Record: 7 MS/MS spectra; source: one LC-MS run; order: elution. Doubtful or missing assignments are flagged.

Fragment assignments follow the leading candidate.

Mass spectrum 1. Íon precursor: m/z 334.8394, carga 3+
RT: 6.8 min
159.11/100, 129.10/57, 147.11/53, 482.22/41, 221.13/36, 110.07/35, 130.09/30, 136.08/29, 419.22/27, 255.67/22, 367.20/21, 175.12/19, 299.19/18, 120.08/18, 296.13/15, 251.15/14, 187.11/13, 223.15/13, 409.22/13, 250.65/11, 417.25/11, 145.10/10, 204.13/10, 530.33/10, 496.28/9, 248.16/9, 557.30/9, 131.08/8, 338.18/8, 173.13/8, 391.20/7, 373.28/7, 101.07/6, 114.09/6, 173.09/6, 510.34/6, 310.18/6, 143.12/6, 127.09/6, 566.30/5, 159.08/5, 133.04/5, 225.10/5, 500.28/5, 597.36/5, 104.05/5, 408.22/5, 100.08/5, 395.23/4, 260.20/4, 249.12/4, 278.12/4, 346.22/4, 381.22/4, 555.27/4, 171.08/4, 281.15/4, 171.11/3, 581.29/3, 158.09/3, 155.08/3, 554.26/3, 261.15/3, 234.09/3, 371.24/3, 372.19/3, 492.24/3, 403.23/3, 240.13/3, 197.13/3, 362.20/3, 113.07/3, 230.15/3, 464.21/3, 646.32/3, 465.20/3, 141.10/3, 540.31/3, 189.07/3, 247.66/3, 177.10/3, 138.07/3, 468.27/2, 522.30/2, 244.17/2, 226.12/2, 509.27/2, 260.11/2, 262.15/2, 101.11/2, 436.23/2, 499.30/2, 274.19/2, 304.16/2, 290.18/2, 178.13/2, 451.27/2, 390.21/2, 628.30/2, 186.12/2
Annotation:
101.11: immonium K
104.05: immonium M
158.09: y(1)-NH3
175.12: y(1)
304.16: y(2)
372.19: y(7)++
391.20: y(3)
436.23: y(8)++
492.24: y(4)
628.30: y(6)-H2O
646.32: y(6)
Peptide: MKPGPTSER
How sure: very likely
Molecular formula: C41H71N13O14S | Residues the ladder does not order: G4-P5

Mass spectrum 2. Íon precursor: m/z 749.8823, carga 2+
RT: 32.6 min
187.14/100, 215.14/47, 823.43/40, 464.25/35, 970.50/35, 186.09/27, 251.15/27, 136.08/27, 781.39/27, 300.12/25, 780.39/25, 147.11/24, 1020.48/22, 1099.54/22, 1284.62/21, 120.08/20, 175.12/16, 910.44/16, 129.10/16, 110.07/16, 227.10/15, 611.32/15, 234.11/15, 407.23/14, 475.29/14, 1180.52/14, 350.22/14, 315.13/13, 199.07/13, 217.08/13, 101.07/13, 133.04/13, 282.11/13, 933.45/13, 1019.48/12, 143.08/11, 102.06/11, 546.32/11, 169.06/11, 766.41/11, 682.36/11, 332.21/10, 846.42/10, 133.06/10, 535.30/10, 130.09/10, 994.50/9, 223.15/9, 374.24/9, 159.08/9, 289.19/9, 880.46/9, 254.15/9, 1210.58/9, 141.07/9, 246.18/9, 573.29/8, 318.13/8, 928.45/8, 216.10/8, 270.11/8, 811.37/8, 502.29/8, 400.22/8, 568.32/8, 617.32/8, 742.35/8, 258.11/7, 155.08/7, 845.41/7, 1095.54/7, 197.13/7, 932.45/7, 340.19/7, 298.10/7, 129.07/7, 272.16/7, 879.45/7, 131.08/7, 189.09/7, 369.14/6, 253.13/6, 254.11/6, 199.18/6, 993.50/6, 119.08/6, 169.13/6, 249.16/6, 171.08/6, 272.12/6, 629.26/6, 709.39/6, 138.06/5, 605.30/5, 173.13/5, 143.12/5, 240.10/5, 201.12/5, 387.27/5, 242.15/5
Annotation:
101.07: immonium Q
102.06: immonium E
120.08: immonium F
129.10: y(1)-H2O
130.09: y(1)-NH3
136.08: immonium Y
147.11: y(1)
187.14: a(2)
197.13: b(2)-H2O
215.14: b(2)
246.18: y(2)
254.15: b(3)-H2O
272.16: b(3)
315.13: int. GQE
374.24: y(3)
400.22: b(4)
475.29: y(4)
546.32: y(5)
605.30: y(11)-H2O++
709.39: y(6)
766.41: y(7)
823.43: y(8)
970.50: y(9)
1099.54: y(10)
1210.58: y(11)-NH3
1284.62: y(12)
Peptide: TLGQEFGGYATQVK
How sure: near certain
Molecular formula: C67H103N17O22 | Residues the ladder does not order: T1-L2

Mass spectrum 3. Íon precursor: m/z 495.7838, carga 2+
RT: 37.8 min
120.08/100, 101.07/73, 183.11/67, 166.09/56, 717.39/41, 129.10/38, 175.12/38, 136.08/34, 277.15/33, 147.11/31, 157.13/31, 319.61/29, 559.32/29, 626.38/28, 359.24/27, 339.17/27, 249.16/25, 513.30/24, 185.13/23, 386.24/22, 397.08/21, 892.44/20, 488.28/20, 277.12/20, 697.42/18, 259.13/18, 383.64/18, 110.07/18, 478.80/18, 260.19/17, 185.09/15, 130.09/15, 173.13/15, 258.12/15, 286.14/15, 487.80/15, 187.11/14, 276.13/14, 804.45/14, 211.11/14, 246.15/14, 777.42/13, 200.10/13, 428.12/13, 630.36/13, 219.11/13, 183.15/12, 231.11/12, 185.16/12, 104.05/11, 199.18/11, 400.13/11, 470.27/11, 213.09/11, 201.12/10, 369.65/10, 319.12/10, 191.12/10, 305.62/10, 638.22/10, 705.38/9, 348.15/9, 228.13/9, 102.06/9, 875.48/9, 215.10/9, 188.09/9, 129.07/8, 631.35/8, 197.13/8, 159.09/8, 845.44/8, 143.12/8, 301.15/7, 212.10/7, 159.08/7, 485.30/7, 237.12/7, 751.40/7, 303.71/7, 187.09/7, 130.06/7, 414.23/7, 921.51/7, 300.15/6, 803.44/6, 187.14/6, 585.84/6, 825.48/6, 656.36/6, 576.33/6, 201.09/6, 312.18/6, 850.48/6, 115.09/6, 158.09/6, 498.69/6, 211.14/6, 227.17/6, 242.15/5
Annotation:
101.07: immonium Q
120.08: immonium F
166.09: y(1)
276.13: y(2)-H2O
277.12: y(2)-NH3
301.15: b(3)
348.15: y(3)-NH3
386.24: a(4)
414.23: b(4)
513.30: b(5)
626.38: b(6)
697.42: b(7)
825.48: b(8)
845.44: y(8)-NH3
Peptide: KGDIVLAQF
How sure: very likely
Molecular formula: C46H75N11O13 | Residues the ladder does not order: K1-D3

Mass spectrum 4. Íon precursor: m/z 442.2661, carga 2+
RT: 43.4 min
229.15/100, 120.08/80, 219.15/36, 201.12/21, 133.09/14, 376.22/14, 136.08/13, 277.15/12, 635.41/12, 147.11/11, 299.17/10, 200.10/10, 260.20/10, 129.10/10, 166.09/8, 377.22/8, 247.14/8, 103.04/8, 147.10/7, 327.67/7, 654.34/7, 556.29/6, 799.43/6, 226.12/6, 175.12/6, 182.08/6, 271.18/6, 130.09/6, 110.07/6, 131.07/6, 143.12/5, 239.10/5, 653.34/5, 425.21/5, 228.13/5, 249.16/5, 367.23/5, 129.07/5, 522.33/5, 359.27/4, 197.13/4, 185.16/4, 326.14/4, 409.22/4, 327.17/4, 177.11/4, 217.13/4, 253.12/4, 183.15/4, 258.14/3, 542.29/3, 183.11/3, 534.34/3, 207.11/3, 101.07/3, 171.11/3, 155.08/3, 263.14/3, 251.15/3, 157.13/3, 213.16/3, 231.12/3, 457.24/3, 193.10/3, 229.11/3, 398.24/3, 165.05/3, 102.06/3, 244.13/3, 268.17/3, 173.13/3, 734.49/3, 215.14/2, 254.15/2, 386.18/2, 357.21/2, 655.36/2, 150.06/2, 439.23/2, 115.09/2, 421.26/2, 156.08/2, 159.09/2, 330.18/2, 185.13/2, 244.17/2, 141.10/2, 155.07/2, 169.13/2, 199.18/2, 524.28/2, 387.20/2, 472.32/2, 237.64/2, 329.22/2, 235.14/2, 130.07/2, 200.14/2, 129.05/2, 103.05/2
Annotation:
101.07: a(2)
129.07: b(2)
200.10: b(3)
226.12: int. VSG-H2O
228.13: int. GAV
229.15: y(2)
244.13: int. VSG
258.14: int. SGI
268.17: int. GIP
271.18: a(4)
299.17: b(4)
357.21: int. AVVS
398.24: b(5)
524.28: b(7)-H2O
542.29: b(7)
Peptide: AGAVVSGIPL
How sure: near certain
Molecular formula: C40H70N10O12 | Residues the ladder does not order: A1-G2, S6-G7, P9-L10

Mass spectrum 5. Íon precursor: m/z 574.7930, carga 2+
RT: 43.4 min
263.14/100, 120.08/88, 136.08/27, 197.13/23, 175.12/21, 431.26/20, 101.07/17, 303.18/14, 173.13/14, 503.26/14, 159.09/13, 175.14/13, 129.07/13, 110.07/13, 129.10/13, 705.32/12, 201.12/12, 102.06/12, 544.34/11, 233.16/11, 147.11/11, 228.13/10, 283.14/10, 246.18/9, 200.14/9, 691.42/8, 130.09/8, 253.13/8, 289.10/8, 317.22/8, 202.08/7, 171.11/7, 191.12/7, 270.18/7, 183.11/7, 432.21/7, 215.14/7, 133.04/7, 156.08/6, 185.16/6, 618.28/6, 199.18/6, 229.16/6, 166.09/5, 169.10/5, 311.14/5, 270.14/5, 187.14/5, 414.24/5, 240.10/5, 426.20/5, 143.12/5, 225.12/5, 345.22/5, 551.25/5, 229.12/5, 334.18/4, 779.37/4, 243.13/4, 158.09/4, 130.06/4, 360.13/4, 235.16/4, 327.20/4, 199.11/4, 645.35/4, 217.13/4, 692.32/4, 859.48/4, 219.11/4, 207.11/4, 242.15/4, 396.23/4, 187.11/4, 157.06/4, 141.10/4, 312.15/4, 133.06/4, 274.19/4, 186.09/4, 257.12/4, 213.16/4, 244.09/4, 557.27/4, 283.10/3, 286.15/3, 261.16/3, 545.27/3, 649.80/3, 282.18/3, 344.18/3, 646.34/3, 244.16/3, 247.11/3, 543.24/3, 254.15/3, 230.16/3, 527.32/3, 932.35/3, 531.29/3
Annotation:
101.07: a(1)
120.08: immonium F
133.04: immonium C(cam)
166.09: y(1)
200.14: a(2)
228.13: b(2)
263.14: y(2)
327.20: b(3)
334.18: y(3)
360.13: int. C[Carbamidomethyl]QA
396.23: b(4)-H2O
414.24: b(4)
527.32: b(5)
Peptide: QVVSLC[Carbamidomethyl]QAPF
How sure: very likely
Molecular formula: C51H81N13O15S | Residues the ladder does not order: Q1-V2, C6-Q7

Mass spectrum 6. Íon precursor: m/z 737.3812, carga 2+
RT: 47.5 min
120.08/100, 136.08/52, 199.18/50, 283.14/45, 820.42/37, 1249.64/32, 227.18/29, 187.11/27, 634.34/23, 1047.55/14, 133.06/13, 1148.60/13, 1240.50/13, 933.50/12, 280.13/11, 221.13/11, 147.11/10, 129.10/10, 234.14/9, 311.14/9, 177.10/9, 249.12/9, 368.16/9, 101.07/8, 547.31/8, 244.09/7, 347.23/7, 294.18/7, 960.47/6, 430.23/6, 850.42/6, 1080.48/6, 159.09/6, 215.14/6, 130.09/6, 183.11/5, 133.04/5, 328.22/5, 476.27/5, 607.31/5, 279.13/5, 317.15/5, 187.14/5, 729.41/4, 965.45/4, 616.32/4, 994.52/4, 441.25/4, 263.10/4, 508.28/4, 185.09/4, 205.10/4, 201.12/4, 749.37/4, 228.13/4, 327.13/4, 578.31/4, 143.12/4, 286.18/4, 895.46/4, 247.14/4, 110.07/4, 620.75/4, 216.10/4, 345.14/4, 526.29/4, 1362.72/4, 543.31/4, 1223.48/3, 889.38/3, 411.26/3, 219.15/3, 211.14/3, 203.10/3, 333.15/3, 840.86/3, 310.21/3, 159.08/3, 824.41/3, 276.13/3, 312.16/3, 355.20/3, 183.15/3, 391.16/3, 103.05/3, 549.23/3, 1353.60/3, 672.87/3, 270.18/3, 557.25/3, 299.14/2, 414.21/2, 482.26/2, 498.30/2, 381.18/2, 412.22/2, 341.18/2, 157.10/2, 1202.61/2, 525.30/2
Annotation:
120.08: immonium F
133.06: y(1)
143.12: a(2)
228.13: b(3)
263.10: y(2)-NH3
280.13: y(2)
381.18: y(3)
824.41: b(9)
895.46: b(10)
994.52: b(11)
Peptide: AVGPIVDGDAVVTFN
How sure: toss-up

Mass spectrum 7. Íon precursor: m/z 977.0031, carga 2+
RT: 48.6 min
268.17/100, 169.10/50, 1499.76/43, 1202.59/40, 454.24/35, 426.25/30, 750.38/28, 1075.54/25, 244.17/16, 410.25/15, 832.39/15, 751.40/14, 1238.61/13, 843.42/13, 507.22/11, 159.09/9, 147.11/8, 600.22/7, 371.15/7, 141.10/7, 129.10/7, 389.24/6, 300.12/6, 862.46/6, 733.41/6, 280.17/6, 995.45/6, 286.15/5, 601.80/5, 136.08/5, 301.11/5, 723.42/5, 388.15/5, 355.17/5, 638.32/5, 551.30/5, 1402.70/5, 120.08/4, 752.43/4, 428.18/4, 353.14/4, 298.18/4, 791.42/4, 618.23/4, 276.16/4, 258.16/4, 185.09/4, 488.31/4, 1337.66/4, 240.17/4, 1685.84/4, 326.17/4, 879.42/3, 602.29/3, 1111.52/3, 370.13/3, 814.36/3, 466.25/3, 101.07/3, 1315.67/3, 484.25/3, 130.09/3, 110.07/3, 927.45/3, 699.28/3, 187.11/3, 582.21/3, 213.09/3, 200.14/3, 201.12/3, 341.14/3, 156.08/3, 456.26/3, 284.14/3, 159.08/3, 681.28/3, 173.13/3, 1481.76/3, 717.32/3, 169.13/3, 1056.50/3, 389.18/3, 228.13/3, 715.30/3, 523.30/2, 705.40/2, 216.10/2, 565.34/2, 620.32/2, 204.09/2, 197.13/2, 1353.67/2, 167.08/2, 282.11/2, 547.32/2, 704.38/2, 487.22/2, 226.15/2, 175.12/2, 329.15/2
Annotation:
101.07: immonium Q
129.10: y(1)-H2O
130.09: y(1)-NH3
141.10: a(2)
147.11: y(1)
159.08: int. AS
159.09: immonium W
167.08: int. PS-H2O
169.10: b(2)
173.13: int. SL-CO
185.09: int. PS
201.12: int. SL
240.17: a(3)
258.16: int. VW-CO
268.17: b(3)
276.16: y(2)
280.17: int. PSL-H2O
284.14: int. WP
286.15: int. VW
298.18: int. PSL
341.14: int. PQD
389.24: y(3)
426.25: a(4)
454.24: b(4)
484.25: int. WPSL
488.31: y(4)
523.30: a(5)
551.30: b(5)
601.80: y(11)++
620.32: b(6)-H2O
638.32: b(6)
704.38: y(6)
733.41: b(7)-H2O
750.38: y(14)++
791.42: y(7)
843.42: y(15)++
1202.59: y(11)
1315.67: y(12)
1402.70: y(13)
1481.76: y(14)-H2O
1499.76: y(14)
1685.84: y(15)
Peptide: PAVWPSLPQDASSEVLEK
How sure: near certain
Molecular formula: C88H137N21O29 | Residues the ladder does not order: P1-A2, P8-A11, S13-E14

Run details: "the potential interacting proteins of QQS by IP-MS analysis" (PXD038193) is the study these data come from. The sample was sourced from Arabidopsis thaliana. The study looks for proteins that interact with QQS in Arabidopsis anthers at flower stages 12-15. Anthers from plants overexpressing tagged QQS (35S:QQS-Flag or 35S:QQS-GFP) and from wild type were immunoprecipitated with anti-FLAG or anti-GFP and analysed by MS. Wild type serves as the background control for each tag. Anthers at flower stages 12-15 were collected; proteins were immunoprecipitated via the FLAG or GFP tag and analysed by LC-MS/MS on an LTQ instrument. Protein cleavage by trypsin. The fragmentation method was HCD, and the measurements were made on LTQ.